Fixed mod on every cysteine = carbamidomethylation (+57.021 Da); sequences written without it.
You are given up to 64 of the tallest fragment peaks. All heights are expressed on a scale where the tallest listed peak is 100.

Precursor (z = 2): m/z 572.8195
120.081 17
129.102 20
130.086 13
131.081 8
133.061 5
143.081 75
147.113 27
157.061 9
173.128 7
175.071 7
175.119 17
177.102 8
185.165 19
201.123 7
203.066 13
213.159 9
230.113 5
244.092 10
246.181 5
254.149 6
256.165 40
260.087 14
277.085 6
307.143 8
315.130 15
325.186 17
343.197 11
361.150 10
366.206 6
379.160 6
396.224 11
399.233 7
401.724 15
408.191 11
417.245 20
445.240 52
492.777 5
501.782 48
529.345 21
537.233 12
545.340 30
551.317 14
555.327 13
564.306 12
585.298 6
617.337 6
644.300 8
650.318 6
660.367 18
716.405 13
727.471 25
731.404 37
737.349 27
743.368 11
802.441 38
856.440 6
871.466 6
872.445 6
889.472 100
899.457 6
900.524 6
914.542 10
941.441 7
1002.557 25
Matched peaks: 147.113 is y1 +K, 246.181 is y2 +V, 417.245 is y4 +GN, 545.340 is y5 +K, 660.367 is y6 +D, 731.404 is y7 +A, 366.206 is y7^2, 802.441 is y8 +A, 401.724 is y8^2, 889.472 is y9 +S, 445.240 is y9^2, 1002.557 is y10 +L, 501.782 is y10^2, 143.081 is b1 +(carb)-V, 256.165 is b2 +L, 343.197 is b3 +S, 899.457 is b9, 129.102 is y1-H2O, 130.086 is y1-NH3, 399.233 is y4-H2O, 871.466 is y9-H2O, 872.445 is y9-NH3, 492.777 is y10-H2O^2, 325.186 is b3-H2O, 396.224 is b4-H2O, 564.306 is prec-NH3^2, 173.128 is internal LS-CO, 201.123 is internal LS, 230.113 is internal SAA
First choice: (carb)-VLSAADKGNVK, good, 85%; alternatively something else, speculative, 15%
PTMs: carbamylation on the N-terminus | Elemental formula: C48H85N15O17 | Monoisotopic mass: 1143.6248 Da | Backbone bonds with an ion: 9 of 10 | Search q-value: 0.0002 | Source protein: Hemoglobin subunit alpha (HBA, P01966) | Residues: 2-12 | Measured neutral mass: 1143.624 Da

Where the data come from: Organism(s): Homo sapiens. Experimental condition: strain: LX-2; material: hepatic stellate cells (live-cell labeling); comparison: 20 µM DP-PT probe versus 20 µM DP-PT probe plus 100 µM DP. Digestion was done with trypsin. The spectra come from Q Exactive, and fragmentation was by HCD.